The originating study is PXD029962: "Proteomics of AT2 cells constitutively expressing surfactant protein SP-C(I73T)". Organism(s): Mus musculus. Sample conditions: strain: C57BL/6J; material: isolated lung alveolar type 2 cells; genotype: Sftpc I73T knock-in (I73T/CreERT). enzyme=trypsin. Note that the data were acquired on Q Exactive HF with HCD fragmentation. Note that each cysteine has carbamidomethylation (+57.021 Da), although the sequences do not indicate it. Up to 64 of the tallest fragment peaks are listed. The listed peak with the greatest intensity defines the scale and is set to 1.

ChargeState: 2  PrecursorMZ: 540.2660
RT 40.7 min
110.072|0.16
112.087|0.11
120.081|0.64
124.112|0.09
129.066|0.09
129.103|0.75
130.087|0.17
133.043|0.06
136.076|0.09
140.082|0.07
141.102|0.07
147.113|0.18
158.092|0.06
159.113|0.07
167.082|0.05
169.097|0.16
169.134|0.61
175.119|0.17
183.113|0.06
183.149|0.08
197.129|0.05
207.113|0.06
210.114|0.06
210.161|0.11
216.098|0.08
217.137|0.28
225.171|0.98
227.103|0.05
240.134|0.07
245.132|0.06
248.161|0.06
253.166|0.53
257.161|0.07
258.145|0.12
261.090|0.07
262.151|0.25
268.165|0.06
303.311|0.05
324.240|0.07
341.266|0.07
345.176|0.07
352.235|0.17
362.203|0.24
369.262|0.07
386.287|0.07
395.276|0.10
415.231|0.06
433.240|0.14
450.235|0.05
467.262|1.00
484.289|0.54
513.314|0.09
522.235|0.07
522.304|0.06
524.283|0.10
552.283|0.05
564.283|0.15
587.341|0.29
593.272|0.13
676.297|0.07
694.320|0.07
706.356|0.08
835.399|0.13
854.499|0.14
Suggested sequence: LMELACNTK (strong)
Modified residues: only the fixed ones
Calculated monoisotopic mass: 1078.5151 Da
Taxon: Mus musculus
Measured neutral mass: 1078.517 Da
Marked peaks:
- y1-H2O, 129.103
- y1-NH3, 130.087
- Imm-C(cam), 133.043
- y1, 147.113
- a2, 217.137
- b2, 245.132
- y2, 248.161
- y3-NH3, 345.176
- y3, 362.203
- y4, 522.235
- y5, 593.272
- y6, 706.356
- y7, 835.399